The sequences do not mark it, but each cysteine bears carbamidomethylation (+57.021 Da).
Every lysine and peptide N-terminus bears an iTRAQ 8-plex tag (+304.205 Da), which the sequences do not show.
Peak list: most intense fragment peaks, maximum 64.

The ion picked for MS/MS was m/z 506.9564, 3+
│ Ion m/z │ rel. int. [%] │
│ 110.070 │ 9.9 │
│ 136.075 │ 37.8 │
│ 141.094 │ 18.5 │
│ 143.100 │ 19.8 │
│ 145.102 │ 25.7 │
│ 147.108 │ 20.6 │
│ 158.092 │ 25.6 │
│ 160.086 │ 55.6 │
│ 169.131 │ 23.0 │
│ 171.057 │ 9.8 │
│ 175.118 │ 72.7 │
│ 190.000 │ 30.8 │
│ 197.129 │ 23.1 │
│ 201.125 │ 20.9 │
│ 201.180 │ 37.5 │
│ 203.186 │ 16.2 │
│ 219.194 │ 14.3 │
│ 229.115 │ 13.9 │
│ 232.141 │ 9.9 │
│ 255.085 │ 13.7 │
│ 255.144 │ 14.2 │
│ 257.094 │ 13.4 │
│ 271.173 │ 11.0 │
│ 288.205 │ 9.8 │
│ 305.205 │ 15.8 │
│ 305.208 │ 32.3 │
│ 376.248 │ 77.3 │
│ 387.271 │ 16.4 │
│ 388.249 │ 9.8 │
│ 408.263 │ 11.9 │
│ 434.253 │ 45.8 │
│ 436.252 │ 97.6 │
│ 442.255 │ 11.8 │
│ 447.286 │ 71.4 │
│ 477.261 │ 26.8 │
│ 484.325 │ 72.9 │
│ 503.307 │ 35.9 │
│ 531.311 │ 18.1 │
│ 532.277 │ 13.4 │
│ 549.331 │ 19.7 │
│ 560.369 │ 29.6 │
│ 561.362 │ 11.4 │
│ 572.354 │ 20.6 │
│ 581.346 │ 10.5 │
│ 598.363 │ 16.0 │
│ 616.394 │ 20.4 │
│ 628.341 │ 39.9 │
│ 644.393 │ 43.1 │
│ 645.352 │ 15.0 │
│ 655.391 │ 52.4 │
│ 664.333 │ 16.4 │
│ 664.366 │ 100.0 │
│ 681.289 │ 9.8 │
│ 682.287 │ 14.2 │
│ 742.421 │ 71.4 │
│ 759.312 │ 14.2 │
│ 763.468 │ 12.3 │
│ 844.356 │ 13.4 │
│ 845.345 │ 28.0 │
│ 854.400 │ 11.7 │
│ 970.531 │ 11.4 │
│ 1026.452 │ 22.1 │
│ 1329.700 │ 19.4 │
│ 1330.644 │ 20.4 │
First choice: MIDLSGNPVLR (prob. 0.99)
Modifications: only the fixed ones
Calculated mass: 1517.8543 Da
Backbone bonds with an ion: 10 of 10
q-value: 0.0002
Protein: CDP-diacylglycerol--inositol 3-phosphatidyltransferase (Cdipt, Q8VDP6)
Organism: Mus musculus
Neutral mass: 1517.847 Da
Ions assigned: y1-NH3 at 158.09 | y1 at 175.12 | y2-NH3 at 271.17 | y2 at 288.21 | y3 at 387.27 | a1 at 408.26 | b1 at 436.25 | y9-NH3++ at 477.26 | y4 at 484.33 | b2 at 549.33 | y5-NH3 at 581.35 | y5 at 598.36 | y6 at 655.39 | b3 at 664.37 | y7 at 742.42 | y9 at 970.53

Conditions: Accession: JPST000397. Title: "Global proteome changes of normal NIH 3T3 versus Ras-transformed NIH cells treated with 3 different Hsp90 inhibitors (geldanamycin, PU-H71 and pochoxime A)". Material from Mus musculus was analysed. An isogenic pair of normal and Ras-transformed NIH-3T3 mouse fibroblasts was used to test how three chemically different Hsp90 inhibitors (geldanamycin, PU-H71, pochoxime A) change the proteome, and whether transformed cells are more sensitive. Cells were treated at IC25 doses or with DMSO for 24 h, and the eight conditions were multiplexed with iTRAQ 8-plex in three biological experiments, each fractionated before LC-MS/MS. Sample conditions: material: cultured fibroblast cells; time: 24 h treatment; medium: DMEM with 10% fetal bovine serum; mixed in run: normal NIH-3T3 and Ras-transformed NIH-3T3 cells treated with vehicle (DMSO), geldanamycin, PU-H71 or pochoxime A. Protein cleavage by trypsin. Spectrometer: TripleTOF 5600.